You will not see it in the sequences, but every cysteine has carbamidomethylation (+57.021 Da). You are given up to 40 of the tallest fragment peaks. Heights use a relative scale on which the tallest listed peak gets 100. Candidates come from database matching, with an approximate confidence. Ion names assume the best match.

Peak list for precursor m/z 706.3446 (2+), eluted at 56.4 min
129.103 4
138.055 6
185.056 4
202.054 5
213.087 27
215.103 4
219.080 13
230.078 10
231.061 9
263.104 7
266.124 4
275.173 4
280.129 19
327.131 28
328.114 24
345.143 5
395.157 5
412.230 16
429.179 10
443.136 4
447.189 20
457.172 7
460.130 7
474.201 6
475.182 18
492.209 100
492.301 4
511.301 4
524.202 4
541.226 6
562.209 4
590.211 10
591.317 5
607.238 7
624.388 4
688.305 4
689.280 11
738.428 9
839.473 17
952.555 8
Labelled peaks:
129.103 → y1-H2O
231.061 → b2
275.173 → y2
412.230 → y3
460.130 → b5
511.301 → y4
591.317 → y11²⁺
624.388 → y5
738.428 → y6
839.473 → y7
952.555 → y8
Top hit: DDGGDLTNLVHQK
Reliability: 0.99
PTMs: none; Mass error: +0.5 ppm; Intensity explained: 19%; Bonds covered: 8 of 12; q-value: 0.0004; Taxon: Danio rerio; Precursor neutral mass: 1410.675 Da; Peptide ends: one end was not made by the enzyme

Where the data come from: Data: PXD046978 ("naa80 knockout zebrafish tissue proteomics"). The biological material was derived from Danio rerio. Zebrafish carrying CRISPR knockout alleles of naa80, the actin N-terminal acetyltransferase, were used to test whether Naa80 acetylates actins in vivo. Skeletal muscle, heart and gut from wild-type, heterozygous and homozygous (two allele) adult fish were analysed by shotgun proteomics to read actin N-terminal acetylation status. Sample details: material: gut; genotype: wild type. Digestion protease: trypsin. Data were collected with HCD fragmentation on Orbitrap Exploris 480.